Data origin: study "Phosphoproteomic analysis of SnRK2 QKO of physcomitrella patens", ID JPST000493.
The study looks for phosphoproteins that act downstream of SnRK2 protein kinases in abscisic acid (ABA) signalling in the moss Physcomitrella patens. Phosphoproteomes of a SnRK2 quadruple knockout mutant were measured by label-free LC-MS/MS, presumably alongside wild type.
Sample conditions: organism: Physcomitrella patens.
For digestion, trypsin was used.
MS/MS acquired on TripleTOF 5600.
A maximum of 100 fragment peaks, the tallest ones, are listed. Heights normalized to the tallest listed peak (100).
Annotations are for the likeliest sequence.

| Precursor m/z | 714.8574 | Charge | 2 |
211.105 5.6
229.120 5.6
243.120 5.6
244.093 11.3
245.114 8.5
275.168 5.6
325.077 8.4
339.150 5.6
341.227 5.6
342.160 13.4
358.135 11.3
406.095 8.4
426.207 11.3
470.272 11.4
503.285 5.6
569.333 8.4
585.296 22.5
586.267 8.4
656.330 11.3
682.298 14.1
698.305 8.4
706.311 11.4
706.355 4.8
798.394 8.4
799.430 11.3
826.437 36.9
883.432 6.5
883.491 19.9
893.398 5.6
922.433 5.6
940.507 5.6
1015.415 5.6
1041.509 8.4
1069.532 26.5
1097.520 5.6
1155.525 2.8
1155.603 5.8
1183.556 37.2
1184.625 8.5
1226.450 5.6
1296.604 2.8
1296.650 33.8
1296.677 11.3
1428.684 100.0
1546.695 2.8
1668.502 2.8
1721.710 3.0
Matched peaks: y2-NH3 at 229.120 | int DAG at 244.093 | b3 at 341.227 | int GGEN at 358.135 | b4 at 470.272 | b5 at 585.296 | b6 at 656.330 | parent-NH3²⁺ at 706.355 | b8 at 826.437 | b11 at 1069.532 | b12 at 1183.556 | b13 at 1296.650
Call: RALEDAGLGGENLN
P(correct): 0.99
Modifications: none; Formula: C58H97N19O23; Monoisotopic mass: 1427.7005 Da; Mass error: -0.2 ppm; Intensity explained: 38%; Bond coverage: 8 of 13; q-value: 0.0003; Measured neutral mass: 1427.700 Da; Stretches of unproven order: R1-L3, G7-L8, G9-E11